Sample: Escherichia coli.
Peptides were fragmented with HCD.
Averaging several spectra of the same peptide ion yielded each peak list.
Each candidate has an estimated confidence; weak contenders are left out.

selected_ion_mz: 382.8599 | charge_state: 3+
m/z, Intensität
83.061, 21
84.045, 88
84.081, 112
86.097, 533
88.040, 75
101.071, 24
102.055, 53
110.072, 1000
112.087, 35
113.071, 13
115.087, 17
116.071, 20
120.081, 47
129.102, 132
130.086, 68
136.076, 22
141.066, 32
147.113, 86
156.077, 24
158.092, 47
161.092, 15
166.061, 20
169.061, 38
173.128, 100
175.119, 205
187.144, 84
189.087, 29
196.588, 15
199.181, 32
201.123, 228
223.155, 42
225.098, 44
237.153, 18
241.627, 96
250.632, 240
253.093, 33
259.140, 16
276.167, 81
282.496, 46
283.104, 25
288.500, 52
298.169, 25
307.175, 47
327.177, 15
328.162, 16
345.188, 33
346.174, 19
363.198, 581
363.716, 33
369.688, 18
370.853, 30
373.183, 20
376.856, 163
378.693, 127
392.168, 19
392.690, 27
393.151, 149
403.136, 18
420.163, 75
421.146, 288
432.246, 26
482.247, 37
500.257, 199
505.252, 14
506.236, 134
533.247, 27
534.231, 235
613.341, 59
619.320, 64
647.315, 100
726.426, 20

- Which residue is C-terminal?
  Arginine, symbol R.

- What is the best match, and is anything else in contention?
  Q[Gln->pyro-Glu]GDHLLHSTR, probability 99%

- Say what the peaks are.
  84.045 -> a1 | 86.097 -> imm. L/I | 88.040 -> imm. D | 110.072 -> imm. H | 112.087 -> imm. R-NH3 | 141.066 -> a2 | 158.092 -> y1-NH3 | 161.092 -> internal-ST-CO | 169.061 -> b2 | 175.119 -> y1 | 189.087 -> internal-ST | 225.098 -> internal-HS | 241.627 -> y4-H2O^2 | 250.632 -> y4^2 | 253.093 -> internal-DH | 259.140 -> y2-NH3 | 276.167 -> y2 | 288.500 -> y7^3 | 298.169 -> y5-H2O^2 | 307.175 -> y5^2 | 345.188 -> y3-H2O | 346.174 -> y3-NH3 | 363.198 -> y3 | 363.716 -> y6^2 | 376.856 -> p-H2O^3 | 392.690 -> b7^2 | 393.151 -> a4 | 403.136 -> b4-H2O | 421.146 -> b4 | 432.246 -> y7^2 | 482.247 -> y4-H2O | 500.257 -> y4 | 506.236 -> a5 | 534.231 -> b5 | 613.341 -> y5 | 619.320 -> a6 | 647.315 -> b6 | 726.426 -> y6